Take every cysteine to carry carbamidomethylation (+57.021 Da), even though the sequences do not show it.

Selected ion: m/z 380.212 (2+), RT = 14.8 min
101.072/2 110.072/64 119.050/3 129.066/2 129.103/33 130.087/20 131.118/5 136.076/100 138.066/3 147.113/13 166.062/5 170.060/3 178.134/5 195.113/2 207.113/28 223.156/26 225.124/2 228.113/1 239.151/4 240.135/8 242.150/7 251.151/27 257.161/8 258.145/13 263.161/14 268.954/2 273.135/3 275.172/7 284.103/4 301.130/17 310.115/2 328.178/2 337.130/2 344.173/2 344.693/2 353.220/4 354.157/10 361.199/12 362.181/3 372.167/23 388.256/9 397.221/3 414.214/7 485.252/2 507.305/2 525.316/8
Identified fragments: y1-H2O+ = 129.103, y1-NH3+ = 130.087, b3+ = 301.130, y1+ = 147.113, y2-NH3+ = 258.145, y2-H2O+ = 257.161, b4+ = 414.214, y2+ = 275.172, a3+ = 273.135, b5+ = 485.252, imm. Q = 101.072
Match: WGGLAQK
Confidence: 0.75
Lower-ranked matches: AYHAGLK (0.10)
Another sequence also explains some of the peaks.

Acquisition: enzyme=trypsin. Run on Q Exactive.